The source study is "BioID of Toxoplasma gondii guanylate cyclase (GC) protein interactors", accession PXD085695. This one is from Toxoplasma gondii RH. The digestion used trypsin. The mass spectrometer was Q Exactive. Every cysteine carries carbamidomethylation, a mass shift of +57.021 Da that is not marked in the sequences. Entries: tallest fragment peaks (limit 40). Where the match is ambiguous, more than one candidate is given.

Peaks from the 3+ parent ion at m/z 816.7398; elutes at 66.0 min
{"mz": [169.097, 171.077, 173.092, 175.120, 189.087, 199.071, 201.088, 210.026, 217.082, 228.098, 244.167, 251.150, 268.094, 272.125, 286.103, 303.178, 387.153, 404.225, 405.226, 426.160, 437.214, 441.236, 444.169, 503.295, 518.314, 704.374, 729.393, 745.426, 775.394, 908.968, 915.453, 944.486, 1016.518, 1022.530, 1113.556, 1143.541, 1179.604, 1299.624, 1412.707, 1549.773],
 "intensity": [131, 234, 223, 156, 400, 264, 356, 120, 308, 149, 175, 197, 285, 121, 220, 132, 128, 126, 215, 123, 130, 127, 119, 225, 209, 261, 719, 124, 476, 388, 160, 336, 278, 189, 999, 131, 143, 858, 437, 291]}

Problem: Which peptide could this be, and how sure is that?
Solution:
* DTSTGVAPAVHLGEPTGEPESLAGR (prob. 0.99)

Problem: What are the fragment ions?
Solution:
  175.120 y1
  303.178 y3
  503.295 y5
  729.393 y7
  915.453 y9
  1113.556 y11
  1299.624 y13
  1412.707 y14
  1549.773 y15
  775.394 y15(2+)
  908.968 y18(2+)
  944.486 y19(2+)
  1022.530 y21(2+)
  217.082 b2
  199.071 b2-18
  286.103 b3-18
  387.153 b4-18
  444.169 b5-18
  189.087 a2
  169.097 internal-AP
  251.150 internal-HL
  405.226 internal-PAVH
  437.214 internal-HLGE
  518.314 internal-PAVHL

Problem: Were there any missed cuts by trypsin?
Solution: There are none.